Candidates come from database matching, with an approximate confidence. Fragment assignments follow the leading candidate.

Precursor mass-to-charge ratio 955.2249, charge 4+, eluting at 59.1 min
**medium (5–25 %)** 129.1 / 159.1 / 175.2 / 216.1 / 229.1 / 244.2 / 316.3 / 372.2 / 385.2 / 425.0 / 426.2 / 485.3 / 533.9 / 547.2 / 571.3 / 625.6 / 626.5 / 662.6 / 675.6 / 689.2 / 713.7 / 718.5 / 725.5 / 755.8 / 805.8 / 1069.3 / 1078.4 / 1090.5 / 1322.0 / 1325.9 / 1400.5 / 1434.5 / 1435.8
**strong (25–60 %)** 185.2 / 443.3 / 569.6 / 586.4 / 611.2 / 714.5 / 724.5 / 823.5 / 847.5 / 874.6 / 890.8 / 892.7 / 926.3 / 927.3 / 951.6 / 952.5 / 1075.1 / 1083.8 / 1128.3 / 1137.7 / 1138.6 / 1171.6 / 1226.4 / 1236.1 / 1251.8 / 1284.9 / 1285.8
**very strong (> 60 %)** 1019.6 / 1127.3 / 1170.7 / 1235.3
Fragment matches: 662.6 = y12^2; 1083.8 = y20^2; 1127.3 = y21^2 +S; 1170.7 = y22^2 +S; 1235.3 = y23^2 +E; 1284.9 = y24^2 +V; 1434.5 = y27^2 +DAI; 185.2 = b2 +LA; 443.3 = b5 +SGN; 724.5 = b8 +PAI; 823.5 = b9 +V; 951.6 = b10 +Q; 533.9 = b11^2 +D; 1137.7 = b12 +A; 675.6 = b14^2 +IV; 129.1 = y1-18; 229.1 = y2-17; 1435.8 = y13-17; 244.2 = a3; 725.5 = b8 M+1; 1138.6 = b12 M+1
Suggested sequence: LASGNPAIVQDAIVESSEGEAAQQEPEHGEDTIAKVK [0.90]
Formula: C161H261N45O62 | Calculated mass: 3816.8654 Da | Mass error: +1.3 ppm | Share of listed intensity explained: 40% | Cleavages seen: 13 of 36 | Precursor neutral mass: 3816.870 Da | Order not shown by the fragments: L1-A2, S3-N5, P6-I8, E18-E25, P26-K37

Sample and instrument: The sample comes from Homo sapiens. Interactome study of the invadopodia scaffold protein TKS5 (SH3PXD2A) in MDA-MB-231 breast cancer cells plated for 90 min on fibrillar type I collagen. Anti-GFP immunoprecipitates from cells stably expressing TKS5-GFP were compared with those from parental cells not expressing TKS5-GFP, in biological triplicate. The sample: strain: MDA-MB-231; material: cell lysate; treatment: plated on fibrillar type I collagen; time: 90 min on collagen; extract: anti-GFP immunoprecipitation (GFP-Trap), on-bead digest. The protein sample was treated with trypsin for digestion. Acquisition: HCD on Orbitrap Fusion. MS2 resolution: low (0.5 m/z tolerance).